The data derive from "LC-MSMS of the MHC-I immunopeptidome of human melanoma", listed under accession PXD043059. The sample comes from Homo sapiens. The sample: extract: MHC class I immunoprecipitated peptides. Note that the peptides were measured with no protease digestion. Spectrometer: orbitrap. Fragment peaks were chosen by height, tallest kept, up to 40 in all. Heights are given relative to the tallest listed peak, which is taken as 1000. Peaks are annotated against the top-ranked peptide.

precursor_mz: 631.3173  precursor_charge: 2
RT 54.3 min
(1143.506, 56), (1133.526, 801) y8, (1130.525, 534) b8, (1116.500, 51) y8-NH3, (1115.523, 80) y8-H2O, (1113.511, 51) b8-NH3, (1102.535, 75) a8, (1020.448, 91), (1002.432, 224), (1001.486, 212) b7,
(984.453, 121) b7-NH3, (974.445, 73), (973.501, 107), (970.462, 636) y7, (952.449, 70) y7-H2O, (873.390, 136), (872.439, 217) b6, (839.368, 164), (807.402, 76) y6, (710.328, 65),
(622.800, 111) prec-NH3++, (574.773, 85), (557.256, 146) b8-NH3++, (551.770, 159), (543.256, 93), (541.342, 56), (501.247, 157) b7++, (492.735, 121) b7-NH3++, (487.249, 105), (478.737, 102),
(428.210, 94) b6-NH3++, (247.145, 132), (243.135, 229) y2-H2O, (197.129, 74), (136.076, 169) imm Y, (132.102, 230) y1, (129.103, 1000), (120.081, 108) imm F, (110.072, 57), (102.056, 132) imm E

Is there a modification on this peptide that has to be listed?
No, nothing to report.

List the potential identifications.
KYYRFNEEL [confident]

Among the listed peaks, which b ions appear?
b6, b7 and b8.

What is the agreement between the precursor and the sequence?
Calculated m/z: 631.3142; error: +4.9 ppm.